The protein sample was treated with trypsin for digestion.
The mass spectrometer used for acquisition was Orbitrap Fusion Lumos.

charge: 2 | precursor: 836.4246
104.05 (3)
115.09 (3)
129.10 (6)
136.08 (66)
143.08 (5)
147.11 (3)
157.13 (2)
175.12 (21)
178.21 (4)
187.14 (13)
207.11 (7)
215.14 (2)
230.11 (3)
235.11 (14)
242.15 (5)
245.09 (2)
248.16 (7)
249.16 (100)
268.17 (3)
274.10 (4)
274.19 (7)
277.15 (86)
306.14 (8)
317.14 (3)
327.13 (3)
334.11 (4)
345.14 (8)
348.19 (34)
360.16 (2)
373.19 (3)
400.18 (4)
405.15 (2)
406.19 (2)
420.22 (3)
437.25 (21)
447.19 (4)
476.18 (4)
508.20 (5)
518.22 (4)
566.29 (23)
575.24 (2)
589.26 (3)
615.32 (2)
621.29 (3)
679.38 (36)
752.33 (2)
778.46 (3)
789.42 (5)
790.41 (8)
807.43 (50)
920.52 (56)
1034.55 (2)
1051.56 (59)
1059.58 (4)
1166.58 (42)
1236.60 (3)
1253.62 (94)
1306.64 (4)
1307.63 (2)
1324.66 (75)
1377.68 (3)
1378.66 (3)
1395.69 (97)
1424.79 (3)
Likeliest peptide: LYAASDMLQLEYVR
Certainty: high
Mods: none; Molecular formula: C75H118N18O23S; Calculated mass: 1670.8338 Da; Precursor error: +0.5 ppm; Explained intensity: 92%; Order not shown by the fragments: L1-Y2
Peaks accounted for:
mz,ion
104.05,imm. M
115.09,int(AA-CO)
136.08,imm. Y
143.08,int(AA)
175.12,y1
207.11,int(YA-CO)
230.11,int(AAS)
235.11,int(YA)
242.15,int(LQ)
249.16,a2
274.10,int(ASD)
274.19,y2
277.15,b2
306.14,int(YAA)
334.11,int(SDM)
345.14,int(AASD)
348.19,b3
360.16,int(DML)
373.19,int(MLQ)
406.19,int(LEY)
420.22,y3-NH3
437.25,y3
447.19,int(SDML)
566.29,y4
621.29,b6
679.38,y5
752.33,b7
789.42,y6-H2O
790.41,y6-NH3
807.43,y6
920.52,y7
1051.56,y8
1166.58,y9
1236.60,y10-NH3
1253.62,y10
1306.64,y11-H2O
1307.63,y11-NH3
1324.66,y11
1377.68,y12-H2O
1378.66,y12-NH3
1395.69,y12